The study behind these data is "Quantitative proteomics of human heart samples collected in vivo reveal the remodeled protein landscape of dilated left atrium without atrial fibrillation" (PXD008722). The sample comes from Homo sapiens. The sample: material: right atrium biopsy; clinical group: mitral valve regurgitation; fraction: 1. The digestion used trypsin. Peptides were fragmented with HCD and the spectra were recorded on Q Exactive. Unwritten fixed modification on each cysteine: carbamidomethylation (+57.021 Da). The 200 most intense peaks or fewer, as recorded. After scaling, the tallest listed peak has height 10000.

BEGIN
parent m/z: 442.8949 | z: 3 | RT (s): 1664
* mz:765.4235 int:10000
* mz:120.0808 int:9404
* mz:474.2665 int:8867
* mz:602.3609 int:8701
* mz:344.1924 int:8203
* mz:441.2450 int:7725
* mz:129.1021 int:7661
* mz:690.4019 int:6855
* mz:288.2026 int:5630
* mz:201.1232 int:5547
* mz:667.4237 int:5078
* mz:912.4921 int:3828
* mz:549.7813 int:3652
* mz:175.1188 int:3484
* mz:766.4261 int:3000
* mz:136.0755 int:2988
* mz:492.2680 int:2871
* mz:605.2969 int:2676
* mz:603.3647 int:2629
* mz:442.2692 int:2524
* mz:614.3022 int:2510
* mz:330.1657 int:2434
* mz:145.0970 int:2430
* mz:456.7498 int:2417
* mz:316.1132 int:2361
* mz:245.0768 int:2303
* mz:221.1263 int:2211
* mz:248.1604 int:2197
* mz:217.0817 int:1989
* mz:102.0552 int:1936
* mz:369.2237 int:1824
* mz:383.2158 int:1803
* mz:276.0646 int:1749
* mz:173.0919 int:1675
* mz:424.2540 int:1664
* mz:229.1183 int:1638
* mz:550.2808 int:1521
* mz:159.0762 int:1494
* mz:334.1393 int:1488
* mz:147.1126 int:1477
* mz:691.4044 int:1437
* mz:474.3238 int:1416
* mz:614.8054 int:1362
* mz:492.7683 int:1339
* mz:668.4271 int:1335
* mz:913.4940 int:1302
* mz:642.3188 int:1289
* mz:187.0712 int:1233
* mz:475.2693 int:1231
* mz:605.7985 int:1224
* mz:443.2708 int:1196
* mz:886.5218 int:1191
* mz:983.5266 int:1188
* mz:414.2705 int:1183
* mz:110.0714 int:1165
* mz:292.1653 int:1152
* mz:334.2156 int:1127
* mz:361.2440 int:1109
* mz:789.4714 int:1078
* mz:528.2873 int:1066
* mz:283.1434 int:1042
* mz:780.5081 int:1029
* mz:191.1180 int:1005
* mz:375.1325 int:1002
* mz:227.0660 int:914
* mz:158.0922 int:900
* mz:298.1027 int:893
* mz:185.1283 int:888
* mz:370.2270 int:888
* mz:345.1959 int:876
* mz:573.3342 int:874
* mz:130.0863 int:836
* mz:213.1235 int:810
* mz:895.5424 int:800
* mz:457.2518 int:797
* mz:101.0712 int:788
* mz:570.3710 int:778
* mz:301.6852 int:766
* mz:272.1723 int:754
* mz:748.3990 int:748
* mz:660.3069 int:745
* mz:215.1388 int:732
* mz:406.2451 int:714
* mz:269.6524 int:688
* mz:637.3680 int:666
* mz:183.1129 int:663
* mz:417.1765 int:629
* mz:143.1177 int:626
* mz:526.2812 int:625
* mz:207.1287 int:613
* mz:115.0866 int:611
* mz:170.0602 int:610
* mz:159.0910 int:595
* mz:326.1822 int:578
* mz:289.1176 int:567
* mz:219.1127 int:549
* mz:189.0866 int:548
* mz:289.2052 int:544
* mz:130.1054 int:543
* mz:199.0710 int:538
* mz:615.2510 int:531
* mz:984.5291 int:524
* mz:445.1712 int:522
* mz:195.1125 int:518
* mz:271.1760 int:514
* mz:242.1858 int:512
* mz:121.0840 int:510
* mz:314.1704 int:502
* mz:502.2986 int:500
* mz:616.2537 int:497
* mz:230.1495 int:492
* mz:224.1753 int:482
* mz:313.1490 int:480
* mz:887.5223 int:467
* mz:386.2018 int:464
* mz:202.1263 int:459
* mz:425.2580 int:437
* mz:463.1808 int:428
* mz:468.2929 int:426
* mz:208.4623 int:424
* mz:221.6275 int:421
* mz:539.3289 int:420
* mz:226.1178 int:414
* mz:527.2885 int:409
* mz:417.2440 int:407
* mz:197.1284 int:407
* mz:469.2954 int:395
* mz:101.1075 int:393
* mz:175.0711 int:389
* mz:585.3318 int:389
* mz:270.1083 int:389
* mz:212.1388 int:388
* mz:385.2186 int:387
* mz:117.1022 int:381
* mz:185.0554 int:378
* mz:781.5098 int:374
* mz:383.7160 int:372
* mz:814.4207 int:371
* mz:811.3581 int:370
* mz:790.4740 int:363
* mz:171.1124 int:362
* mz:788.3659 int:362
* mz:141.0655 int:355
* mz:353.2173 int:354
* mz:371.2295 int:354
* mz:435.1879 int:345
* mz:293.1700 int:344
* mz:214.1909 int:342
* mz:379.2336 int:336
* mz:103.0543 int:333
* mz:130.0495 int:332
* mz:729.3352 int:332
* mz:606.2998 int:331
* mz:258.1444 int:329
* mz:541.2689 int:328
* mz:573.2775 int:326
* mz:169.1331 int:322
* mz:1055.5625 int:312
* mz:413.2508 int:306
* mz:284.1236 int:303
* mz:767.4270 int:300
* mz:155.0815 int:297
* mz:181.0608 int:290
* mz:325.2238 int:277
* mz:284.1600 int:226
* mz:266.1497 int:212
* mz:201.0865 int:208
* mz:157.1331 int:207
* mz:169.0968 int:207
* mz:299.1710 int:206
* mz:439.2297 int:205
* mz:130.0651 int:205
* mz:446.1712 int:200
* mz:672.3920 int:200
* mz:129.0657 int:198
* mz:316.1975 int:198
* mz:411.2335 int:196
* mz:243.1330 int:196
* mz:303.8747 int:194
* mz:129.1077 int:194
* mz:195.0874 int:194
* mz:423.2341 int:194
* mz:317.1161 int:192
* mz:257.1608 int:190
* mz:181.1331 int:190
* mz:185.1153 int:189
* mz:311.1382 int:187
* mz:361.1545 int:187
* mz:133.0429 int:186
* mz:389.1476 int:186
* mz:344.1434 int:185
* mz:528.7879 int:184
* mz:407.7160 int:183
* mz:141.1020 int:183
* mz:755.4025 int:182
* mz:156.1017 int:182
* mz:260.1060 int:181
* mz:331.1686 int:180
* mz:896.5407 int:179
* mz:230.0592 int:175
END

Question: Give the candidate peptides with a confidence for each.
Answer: VEDAFYKGELR - very strong, 99%

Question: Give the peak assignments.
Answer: 101.1075 (immonium K), 102.0552 (immonium E), 120.0808 (immonium F), 121.0840 (immonium F M+1), 136.0755 (immonium Y), 158.0922 (y1-NH3), 159.0762 (internal DA-CO), 175.1188 (y1), 187.0712 (internal DA), 191.1180 (internal AF-CO), 201.1232 (a2), 202.1263 (a2 M+1), 215.1388 (internal EL-CO), 217.0817 (internal ED-CO), 219.1127 (internal AF), 227.0660 (internal ED-H2O), 229.1183 (b2), 243.1330 (internal EL), 245.0768 (internal ED), 271.1760 (y2-NH3), 283.1434 (internal FY-CO), 288.2026 (y2), 289.2052 (y2 M+1), 292.1653 (internal YK), 293.1700 (internal YK M+1), 298.1027 (internal EDA-H2O), 301.6852 (y5++), 311.1382 (internal FY), 316.1132 (internal EDA), 317.1161 (internal EDA M+1), 334.1393 (internal DAF), 344.1434 (b3), 383.2158 (y6++), 383.7160 (y6++ M+1), 417.2440 (y3), 439.2297 (internal FYK), 456.7498 (y7++), 457.2518 (y7++ M+1), 463.1808 (internal EDAF), 474.2665 (y4), 475.2693 (y4 M+1), 492.2680 (y8++), 492.7683 (y8++ M+1), 541.2689 (y9-NH3++), 549.7813 (y9++), 550.2808 (y9++ M+1), 585.3318 (y5-NH3), 602.3609 (y5), 603.3647 (y5 M+1), 605.2969 (y10-H2O++), 605.7985 (y10-H2O++ M+1), 606.2998 (y10-H2O++ M+2), 614.3022 (y10++), 614.8054 (y10++ M+1), 748.3990 (y6-NH3), 765.4235 (y6), 766.4261 (y6 M+1), 767.4270 (y6 M+2), 912.4921 (y7), 913.4940 (y7 M+1), 983.5266 (y8), 984.5291 (y8 M+1)

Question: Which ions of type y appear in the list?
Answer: y1, y2, y3, y4, y5, y6, y7, y8, y9 and y10.

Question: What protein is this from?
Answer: Mitochondrial transcription rescue factor 1 (MTRES1, Q9P0P8), residues 159 to 169.